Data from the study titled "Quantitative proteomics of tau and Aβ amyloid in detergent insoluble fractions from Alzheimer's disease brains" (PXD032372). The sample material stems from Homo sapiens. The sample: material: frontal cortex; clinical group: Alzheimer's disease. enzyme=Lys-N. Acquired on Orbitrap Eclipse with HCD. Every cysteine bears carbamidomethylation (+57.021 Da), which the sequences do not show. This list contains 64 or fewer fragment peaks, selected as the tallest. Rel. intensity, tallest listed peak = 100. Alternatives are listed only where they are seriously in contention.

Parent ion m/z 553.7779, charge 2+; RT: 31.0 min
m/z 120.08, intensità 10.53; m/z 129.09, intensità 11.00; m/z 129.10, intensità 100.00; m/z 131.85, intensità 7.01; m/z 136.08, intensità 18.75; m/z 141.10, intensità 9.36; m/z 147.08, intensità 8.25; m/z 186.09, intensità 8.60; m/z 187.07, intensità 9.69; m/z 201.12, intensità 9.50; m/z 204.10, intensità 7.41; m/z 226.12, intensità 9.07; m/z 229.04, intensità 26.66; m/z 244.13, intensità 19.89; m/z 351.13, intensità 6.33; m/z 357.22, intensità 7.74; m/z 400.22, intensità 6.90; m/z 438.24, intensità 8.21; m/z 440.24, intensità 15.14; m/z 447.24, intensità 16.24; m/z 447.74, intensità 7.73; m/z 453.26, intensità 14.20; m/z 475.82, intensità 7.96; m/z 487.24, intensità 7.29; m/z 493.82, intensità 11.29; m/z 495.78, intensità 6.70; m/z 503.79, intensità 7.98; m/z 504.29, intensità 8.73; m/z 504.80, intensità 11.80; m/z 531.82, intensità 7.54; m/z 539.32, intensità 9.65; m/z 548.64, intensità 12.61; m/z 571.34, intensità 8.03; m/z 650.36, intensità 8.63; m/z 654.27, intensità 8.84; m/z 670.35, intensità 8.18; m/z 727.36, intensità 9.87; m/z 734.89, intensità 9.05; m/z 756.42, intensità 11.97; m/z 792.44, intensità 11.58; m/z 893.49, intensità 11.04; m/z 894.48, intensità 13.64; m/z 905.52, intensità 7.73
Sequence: KDLTIGQM[+15.9949]QG - 0.90
PTMs: oxidation on M8
Elemental formula: C45H79N13O17S
Calculated mass: 1105.5438 Da
Precursor mass error: -2.3 ppm
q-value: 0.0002
Protein match: Protein phosphatase methylesterase 1 (PPME1, Q9Y570)
Protein positions: 328-337
Observed mass: 1105.541 Da
Assignments: 187.07 y2-NH3, 204.10 y2, 226.12 b2-H2O, 244.13 b2, 351.13 y3, 357.22 b3, 440.24 b4-H2O, 571.34 b5, 756.42 b7